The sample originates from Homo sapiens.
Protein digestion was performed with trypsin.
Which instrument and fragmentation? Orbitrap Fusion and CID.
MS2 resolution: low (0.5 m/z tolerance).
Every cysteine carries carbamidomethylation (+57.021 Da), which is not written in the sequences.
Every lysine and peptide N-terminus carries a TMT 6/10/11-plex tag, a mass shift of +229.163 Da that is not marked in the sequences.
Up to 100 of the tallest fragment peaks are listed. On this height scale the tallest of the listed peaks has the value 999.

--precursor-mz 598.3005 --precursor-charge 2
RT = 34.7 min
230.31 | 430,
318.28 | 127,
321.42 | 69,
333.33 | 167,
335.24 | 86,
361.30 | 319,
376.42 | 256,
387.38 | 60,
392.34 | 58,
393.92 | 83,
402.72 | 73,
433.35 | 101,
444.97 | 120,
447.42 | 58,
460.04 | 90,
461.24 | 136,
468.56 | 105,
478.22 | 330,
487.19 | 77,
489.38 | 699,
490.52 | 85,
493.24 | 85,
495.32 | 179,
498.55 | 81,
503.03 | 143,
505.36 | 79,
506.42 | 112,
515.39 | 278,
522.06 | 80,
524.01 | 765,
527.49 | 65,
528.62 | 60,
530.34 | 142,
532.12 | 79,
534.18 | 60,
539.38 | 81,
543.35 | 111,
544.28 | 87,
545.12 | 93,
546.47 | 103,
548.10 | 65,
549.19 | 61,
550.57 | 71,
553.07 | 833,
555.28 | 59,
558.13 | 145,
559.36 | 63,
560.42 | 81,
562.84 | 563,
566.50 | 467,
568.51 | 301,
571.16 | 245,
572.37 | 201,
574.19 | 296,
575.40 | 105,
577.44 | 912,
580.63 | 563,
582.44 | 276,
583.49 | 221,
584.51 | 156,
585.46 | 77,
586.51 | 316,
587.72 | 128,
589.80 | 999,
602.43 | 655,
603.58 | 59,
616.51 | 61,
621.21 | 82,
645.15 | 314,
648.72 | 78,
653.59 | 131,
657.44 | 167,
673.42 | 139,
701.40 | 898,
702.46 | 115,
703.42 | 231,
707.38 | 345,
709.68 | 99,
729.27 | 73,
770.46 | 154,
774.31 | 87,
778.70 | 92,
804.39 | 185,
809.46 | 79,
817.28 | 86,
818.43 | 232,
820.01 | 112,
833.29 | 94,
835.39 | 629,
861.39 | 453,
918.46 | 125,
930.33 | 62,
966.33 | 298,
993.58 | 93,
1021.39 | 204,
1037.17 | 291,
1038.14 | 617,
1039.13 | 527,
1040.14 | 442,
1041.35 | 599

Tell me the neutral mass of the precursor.
1194.586 Da; that is (m/z − 1.00728) times 2.

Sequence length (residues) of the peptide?
Number of residues: 7.

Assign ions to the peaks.
| m/z | ion |
|---|---|
| 335.24 | y2 |
| 495.32 | y3 |
| 707.38 | y5 |
| 835.39 | y6 |
| 361.30 | b1 |
| 489.38 | b2 |
| 602.43 | b3 |
| 701.40 | b4 |
| 861.39 | b5 |
| 818.43 | y6-NH3 |
| 333.33 | a1 |
| 461.24 | a2 |
| 490.52 | b2 isotope |
| 603.58 | b3 isotope |
| 702.46 | b4 isotope |

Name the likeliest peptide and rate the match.
MQLVCCR - 0.98

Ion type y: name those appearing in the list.
y2, y3, y5 and y6.

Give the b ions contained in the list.
b1, b2, b3, b4 and b5.

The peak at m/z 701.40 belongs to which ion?
Ion: b4. m/z: 701.40. Corresponds to the first 4 residues (MQLV), charge 1+.

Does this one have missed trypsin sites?
None were missed.